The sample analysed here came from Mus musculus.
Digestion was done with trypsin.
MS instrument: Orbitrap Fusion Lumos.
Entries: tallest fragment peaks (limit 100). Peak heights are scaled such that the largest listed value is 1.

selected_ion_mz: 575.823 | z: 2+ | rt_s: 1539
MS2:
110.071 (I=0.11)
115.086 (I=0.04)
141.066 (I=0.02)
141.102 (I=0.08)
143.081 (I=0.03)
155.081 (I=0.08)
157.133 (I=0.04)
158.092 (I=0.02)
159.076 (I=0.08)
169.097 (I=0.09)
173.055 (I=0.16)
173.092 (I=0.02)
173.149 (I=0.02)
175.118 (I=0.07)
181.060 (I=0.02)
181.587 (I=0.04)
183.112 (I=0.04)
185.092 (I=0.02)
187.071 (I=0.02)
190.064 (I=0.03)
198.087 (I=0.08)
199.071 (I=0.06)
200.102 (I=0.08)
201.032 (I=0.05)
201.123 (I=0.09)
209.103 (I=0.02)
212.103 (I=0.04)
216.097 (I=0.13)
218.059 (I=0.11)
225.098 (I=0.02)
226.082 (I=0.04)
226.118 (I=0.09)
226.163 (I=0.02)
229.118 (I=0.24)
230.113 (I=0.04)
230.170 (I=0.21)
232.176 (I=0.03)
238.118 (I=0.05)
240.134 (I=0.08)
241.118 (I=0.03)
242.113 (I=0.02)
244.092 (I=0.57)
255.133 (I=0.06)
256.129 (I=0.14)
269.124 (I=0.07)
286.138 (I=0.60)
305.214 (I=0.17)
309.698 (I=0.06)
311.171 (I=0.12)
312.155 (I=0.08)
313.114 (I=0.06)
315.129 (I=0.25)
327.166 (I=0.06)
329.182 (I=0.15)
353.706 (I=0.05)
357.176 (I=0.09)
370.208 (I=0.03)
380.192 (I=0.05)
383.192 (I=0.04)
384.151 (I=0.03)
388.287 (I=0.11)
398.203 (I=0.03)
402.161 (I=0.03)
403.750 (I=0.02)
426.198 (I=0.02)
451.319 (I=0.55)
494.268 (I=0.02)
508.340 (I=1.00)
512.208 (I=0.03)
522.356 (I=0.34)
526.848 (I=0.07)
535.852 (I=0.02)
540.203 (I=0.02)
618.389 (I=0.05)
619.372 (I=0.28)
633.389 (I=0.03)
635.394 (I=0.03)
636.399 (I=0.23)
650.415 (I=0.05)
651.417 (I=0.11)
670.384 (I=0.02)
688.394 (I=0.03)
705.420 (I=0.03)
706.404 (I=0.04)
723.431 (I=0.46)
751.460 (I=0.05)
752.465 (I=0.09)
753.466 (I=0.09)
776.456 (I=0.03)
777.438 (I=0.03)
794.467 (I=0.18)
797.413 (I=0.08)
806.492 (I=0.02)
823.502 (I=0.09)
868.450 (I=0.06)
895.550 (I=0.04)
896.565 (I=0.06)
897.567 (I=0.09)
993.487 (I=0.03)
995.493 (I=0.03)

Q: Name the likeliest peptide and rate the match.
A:
  IDGAASQGK(tmtpro), firm

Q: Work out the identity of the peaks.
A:
internal-GAA: 200.102
a(2): 201.123
internal-AAS-H2O: 212.103
b(2): 229.118
internal-AAS: 230.113
internal-DGA: 244.092
b(3): 286.138
cleaved tag: 305.214
internal-DGAA: 315.129
a(4): 329.182
y(4)-NH3 2+: 353.706
b(4): 357.176
y(1): 451.319
y(2): 508.340
y(3)-H2O: 618.389
y(3)-NH3: 619.372
y(3): 636.399
y(4)-H2O: 705.420
y(4)-NH3: 706.404
y(4): 723.431
y(5)-H2O: 776.456
y(5)-NH3: 777.438
y(5): 794.467